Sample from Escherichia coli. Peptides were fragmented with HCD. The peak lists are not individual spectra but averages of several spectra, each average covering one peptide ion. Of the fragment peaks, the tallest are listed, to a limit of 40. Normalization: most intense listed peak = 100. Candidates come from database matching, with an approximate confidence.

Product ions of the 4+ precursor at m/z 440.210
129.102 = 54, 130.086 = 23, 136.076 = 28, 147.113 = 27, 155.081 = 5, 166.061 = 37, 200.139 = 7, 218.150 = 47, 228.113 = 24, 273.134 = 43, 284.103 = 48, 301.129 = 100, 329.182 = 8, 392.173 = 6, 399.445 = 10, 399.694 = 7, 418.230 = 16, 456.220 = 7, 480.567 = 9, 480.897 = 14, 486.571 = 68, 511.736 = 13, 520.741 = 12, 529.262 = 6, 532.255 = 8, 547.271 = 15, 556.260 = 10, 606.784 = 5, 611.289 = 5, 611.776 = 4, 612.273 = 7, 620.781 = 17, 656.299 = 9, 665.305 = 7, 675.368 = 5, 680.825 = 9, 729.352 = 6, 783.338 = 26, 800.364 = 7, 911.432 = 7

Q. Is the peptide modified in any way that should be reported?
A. Modifications to report: none.

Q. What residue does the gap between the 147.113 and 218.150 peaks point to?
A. The separation is 71.037, consistent with alanine (A) at residue mass 71.037.

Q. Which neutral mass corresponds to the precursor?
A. 1756.811 Da, from (m/z − 1.00728) × 4.

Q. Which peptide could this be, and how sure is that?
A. YHPDRNQGDKEAEAK
Confidence: 99%

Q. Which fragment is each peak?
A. 129.102 y1-H2O; 130.086 y1-NH3; 136.076 immonium Y; 147.113 y1; 200.139 y2-H2O; 218.150 y2; 273.134 a2; 301.129 b2; 329.182 y3-H2O; 399.445 y14++++; 399.694 y14++++ isotope; 418.230 y4; 486.571 y13+++; 529.262 y5-H2O; 532.255 y14+++; 547.271 y5; 611.289 internal PDRNQ; 675.368 y6; 680.825 y12++; 729.352 y13++